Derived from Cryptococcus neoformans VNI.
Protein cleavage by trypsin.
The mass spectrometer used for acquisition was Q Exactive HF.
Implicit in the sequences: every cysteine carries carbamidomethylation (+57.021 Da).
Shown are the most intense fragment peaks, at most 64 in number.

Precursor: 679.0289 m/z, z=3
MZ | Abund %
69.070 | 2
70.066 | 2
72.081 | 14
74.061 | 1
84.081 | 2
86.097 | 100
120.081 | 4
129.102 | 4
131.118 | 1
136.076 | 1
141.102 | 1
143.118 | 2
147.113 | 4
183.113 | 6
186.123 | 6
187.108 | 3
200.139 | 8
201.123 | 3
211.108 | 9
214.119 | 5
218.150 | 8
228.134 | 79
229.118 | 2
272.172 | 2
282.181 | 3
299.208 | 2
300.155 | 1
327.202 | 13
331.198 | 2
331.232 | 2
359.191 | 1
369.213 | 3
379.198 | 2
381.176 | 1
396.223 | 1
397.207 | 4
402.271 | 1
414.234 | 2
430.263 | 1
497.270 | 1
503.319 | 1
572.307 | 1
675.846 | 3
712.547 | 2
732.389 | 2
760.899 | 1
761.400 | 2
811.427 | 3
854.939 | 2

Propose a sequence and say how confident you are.
1. INVSTGIGFLDHMFTALAK (confident)

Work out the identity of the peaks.
72.081: immonium V | 74.061: y1^2 | 84.081: immonium K-17 | 86.097: immonium L/I | 120.081: immonium F | 129.102: y1-18 | 147.113: y1 | 186.123: internal NV-28 | 187.108: internal VS | 200.139: a2 | 201.123: y2-17 | 211.108: b2-17 | 214.119: internal NV | 218.150: y2 | 228.134: b2 | 229.118: internal LD | 299.208: a3 | 327.202: b3 | 331.232: y3 | 359.191: internal STGI | 396.223: b4-18 | 397.207: b4-17 | 402.271: y4 | 414.234: b4 | 497.270: b5-18 | 503.319: y5 | 572.307: b6 | 675.846: y12^2 | 732.389: y13^2 | 760.899: y14^2 | 811.427: y15^2 | 854.939: y16^2

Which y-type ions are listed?
y1, y2, y3, y4, y5, y12, y13, y14, y15 and y16.

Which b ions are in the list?
b2, b3, b4 and b6.

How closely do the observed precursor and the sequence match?
+2.0 ppm, based on a calculated m/z of 679.0276.